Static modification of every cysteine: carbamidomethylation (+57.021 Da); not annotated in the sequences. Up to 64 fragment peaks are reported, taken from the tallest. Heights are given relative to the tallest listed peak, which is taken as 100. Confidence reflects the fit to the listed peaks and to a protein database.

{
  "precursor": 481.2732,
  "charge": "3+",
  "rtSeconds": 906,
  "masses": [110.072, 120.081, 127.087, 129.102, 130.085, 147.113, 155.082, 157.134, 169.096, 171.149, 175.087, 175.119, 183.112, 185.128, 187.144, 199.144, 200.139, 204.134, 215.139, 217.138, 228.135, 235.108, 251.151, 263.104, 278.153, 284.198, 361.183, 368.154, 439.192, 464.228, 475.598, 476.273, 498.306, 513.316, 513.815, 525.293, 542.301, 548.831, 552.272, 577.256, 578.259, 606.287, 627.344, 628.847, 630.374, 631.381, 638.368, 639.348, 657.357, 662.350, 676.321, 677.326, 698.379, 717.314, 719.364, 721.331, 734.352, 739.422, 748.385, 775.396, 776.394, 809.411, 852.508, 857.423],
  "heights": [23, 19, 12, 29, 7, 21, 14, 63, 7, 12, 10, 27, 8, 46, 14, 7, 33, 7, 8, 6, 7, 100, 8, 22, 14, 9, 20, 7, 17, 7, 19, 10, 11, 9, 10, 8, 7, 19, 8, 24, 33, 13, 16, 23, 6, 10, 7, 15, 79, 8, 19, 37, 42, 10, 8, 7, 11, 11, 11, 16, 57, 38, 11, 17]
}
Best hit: KGCAGVITLNRPR
Conf.: 0.90
PTMs: only the fixed ones | Elemental formula: C60H108N22O17S | Cleavages seen: 5 of 12 | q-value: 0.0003 | Precursor neutral mass: 1440.798 Da | Residues whose order the peaks leave open: G5-P12
Labelled peaks: 175.119 is y1 +R | 513.316 is y9++ | 548.831 is y10++ +A | 628.847 is y11++ +C | 657.357 is y12++ +G | 525.293 is y4-NH3 | 638.368 is y5-NH3 | 739.422 is y6-NH3 | 852.508 is y7-NH3 | 169.096 is b2-NH3 | 475.598 is precursor-NH3+++ | 513.815 is y9++ iso1

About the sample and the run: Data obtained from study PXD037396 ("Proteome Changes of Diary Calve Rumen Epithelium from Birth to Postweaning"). The sample was prepared from Bos taurus. Recorded for this sample: strain: Holstein; material: rumen epithelium. The enzyme used for digestion was trypsin. Which instrument and fragmentation? Q Exactive HF and HCD.